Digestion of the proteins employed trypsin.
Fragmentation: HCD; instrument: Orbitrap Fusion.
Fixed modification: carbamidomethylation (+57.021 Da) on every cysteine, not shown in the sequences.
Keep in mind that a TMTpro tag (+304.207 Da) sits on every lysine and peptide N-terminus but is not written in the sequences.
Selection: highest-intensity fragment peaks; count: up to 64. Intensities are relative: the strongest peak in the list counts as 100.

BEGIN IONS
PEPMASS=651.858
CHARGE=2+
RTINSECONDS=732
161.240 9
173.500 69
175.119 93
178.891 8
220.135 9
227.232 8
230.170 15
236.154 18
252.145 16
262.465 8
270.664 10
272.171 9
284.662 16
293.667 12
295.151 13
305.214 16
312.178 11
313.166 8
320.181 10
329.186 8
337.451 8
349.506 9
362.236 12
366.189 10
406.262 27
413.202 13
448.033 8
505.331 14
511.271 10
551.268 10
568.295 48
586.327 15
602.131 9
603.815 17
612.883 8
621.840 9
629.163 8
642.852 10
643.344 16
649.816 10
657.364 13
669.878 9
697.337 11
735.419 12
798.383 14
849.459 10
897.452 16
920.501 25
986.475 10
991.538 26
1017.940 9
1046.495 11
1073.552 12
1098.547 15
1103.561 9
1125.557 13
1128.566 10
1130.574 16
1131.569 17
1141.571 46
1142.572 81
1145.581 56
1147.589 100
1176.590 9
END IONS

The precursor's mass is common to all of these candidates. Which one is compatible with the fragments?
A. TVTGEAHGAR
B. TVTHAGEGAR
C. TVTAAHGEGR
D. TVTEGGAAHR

Candidate D. Matched b and y ions by option: 7 for A, 6 for B, 6 for C and 13 for D.

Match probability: 99%
What each peak is:
* 175.119 = y1
* 312.178 = y2
* 511.271 = y5
* 568.295 = y6
* 697.337 = y7
* 798.383 = y8
* 897.452 = y9
* 406.262 = b1
* 505.331 = b2
* 735.419 = b4
* 849.459 = b6
* 920.501 = b7
* 991.538 = b8
* 295.151 = y2-NH3
* 366.189 = y3-NH3
* 551.268 = y6-NH3
* 642.852 = parent-H2O++
* 643.344 = parent-NH3++
* 305.214 = whole tag